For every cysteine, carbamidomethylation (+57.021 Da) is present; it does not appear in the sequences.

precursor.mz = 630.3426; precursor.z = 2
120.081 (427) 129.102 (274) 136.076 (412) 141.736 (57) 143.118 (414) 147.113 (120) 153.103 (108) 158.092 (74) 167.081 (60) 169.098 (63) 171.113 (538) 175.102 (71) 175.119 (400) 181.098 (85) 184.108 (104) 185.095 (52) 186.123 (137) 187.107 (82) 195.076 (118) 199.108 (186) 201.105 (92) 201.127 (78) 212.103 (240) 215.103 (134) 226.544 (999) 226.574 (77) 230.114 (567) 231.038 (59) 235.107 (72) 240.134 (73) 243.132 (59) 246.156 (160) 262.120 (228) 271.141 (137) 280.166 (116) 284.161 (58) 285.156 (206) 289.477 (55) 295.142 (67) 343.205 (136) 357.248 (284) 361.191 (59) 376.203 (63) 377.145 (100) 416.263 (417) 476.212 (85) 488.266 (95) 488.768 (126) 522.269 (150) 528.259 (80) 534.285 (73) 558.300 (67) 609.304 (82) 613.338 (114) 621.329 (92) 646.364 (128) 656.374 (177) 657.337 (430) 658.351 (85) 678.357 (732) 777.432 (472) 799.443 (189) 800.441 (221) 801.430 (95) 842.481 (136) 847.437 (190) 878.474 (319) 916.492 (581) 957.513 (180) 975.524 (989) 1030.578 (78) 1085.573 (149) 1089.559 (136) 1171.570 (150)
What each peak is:
  120.081 Imm-F
  143.118 a2
  153.103 b2-18
  158.092 y1-17
  171.113 b2
  175.119 y1
  246.156 y2
  285.156 b3
  488.266 y9^2
  522.269 y4
  621.329 y5
  678.357 y6
  777.432 y7
  878.474 y8
  957.513 y9-18
  975.524 y9
  1085.573 b11
  1089.559 y10
Peptide: VANPTVGVFEAR (confidence 99%)
Modified residues: none; Molecular formula: C56H90N16O17; Calculated mass: 1258.6670 Da; Precursor mass error: +2.9 ppm; Matched intensity: 38%; Bond coverage: 9 of 11; Neutral mass: 1258.671 Da

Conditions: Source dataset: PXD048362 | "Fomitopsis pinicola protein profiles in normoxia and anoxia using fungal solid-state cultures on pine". Sample organism: Fomitopsis pinicola. The peptides come from proteins digested with trypsin. MS instrument: Orbitrap Exploris 480.